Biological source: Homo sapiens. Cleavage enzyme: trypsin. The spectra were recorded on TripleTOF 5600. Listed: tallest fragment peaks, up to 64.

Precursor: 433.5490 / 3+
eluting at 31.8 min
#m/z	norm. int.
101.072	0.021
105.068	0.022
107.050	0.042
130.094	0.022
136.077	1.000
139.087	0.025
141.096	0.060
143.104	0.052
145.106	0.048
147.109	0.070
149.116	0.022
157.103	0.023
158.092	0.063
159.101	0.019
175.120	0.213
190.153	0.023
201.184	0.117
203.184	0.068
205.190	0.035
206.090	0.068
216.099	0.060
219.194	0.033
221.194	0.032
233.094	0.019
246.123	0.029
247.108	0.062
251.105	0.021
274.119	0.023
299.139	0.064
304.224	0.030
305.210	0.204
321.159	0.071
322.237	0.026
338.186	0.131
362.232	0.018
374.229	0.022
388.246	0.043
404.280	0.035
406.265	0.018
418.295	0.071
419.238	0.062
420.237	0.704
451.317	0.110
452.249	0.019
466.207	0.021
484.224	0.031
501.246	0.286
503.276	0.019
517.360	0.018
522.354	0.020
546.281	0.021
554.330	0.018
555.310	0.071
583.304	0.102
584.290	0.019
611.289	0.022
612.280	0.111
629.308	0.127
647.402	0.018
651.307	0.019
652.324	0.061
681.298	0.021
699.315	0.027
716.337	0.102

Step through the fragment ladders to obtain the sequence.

The precursor's neutral mass is 1297.625 Da, given m/z 433.5490 and charge 3+.

The y series is read from the C-terminus and starts from water plus a proton (19.018):
y1 175.120: +156.102 = R
y2 338.186: +163.066 = Y
y3 501.246: +163.060 = Y
y4 629.308: +128.062 = Q
y5 716.337: +87.029 = S
End of the y ladder to MH+: 582.30 = maybe D + Y, or F + M, or M + M(+15.99), after taking off the terminal +304.21; order not shown

b ladder (N-terminus first), start = proton (1.007):
b1 420.237: +419.230 = D with the terminal +304.21
b2 583.304: +163.067 = Y

The peptide in the match is [+304.2054]-DYSQYYR, at 1297.625 Da by calculation.

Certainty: confident
Identified fragments: 101.072 is Q immonium, 136.077 is Y immonium, 158.092 is y(1)-17, 175.120 is y(1), 216.099 is int. SQ, 233.094 is int. YS-18, 251.105 is int. YS, 305.210 is cleaved tag, 321.159 is y(2)-17, 338.186 is y(2), 420.237 is b(1), 484.224 is y(3)-17, 501.246 is y(3), 555.310 is a(2), 583.304 is b(2), 612.280 is y(4)-17, 629.308 is y(4), 652.324 is b(3)-18, 699.315 is y(5)-17, 716.337 is y(5)